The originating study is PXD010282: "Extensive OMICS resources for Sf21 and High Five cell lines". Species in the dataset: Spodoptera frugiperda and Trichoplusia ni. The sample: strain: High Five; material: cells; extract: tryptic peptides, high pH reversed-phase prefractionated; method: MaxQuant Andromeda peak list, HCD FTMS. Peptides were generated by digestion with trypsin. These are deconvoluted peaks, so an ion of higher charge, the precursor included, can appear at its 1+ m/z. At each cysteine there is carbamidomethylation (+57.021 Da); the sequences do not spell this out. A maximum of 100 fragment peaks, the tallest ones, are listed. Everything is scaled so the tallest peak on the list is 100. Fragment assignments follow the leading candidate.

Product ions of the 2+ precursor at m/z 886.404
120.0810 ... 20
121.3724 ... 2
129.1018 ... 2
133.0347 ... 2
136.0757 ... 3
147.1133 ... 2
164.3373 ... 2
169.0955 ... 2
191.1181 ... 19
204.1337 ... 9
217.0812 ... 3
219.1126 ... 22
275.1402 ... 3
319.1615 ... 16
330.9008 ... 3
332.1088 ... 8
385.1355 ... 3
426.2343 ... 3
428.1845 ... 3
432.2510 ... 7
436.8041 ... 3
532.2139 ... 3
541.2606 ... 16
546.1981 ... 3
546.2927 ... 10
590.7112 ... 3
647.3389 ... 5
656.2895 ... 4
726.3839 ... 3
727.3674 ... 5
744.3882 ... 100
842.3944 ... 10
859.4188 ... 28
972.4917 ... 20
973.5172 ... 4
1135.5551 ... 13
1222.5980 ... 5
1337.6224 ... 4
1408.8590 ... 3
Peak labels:
* 120.08 = immonium F
* 129.10 = y1-H2O
* 136.08 = immonium Y
* 147.11 = y1
* 191.12 = a2
* 204.13 = y2
* 217.08 = int. TD
* 219.11 = b2
* 319.16 = y3
* 332.11 = int. TDD
* 426.23 = int. PTNL
* 432.25 = y4
* 532.21 = b5-H2O
* 541.26 = int. PTNLN[Deamidated]
* 546.29 = y5
* 647.34 = y6
* 726.38 = y7-H2O
* 727.37 = y7-NH3
* 744.39 = y7
* 842.39 = y8-NH3
* 859.42 = y8
* 972.49 = y9
* 1135.56 = y10
* 1222.60 = y11
* 1337.62 = y12
Putative peptide: FATDDSYLDPTNLN[Deamidated]GK (prob. 99%)
Mods: deamidation on N14 | Elemental formula: C77H114N18O30 | Bonds covered: 13 of 15 | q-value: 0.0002 | Order not fixed by the main ion series: F1-A2, T3-D4